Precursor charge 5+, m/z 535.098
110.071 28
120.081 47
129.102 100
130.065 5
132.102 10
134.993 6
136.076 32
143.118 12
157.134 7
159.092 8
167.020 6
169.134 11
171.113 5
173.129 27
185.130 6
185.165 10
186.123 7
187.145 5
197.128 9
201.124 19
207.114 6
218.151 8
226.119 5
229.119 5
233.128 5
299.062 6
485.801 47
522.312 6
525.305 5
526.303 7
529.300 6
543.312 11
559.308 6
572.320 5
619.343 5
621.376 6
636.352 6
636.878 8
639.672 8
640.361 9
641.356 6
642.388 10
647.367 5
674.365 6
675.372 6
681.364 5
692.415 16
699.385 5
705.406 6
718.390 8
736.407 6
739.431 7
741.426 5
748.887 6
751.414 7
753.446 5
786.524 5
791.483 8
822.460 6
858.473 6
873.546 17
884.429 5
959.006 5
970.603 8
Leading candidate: SLDKVVLSDAYAHPQQKVAVYRAL - 0.99
Modifications: none; Chemical formula: C121H195N33O35; Matched intensity: 32%; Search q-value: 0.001
Peak assignments:
132.102	y1
522.312	y4
621.376	y5
692.415	y6
791.483	y7
636.878	y11^2
705.406	y12^2
822.460	y14^2
572.320	y15^3
959.006	y17^2
639.672	y17^3
201.124	b2
543.312	b5
642.388	b6
748.887	b14^2
185.130	y2-H2O
525.305	b5-H2O
173.129	a2
110.071	imm(H)
136.076	imm(Y)

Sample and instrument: Organisms in this study: Escherichia coli and Homo sapiens. Sample details: strain: A549; material: cells. No protease was added before measurement. The instrument was Orbitrap Exploris 480, and the fragmentation method was HCD.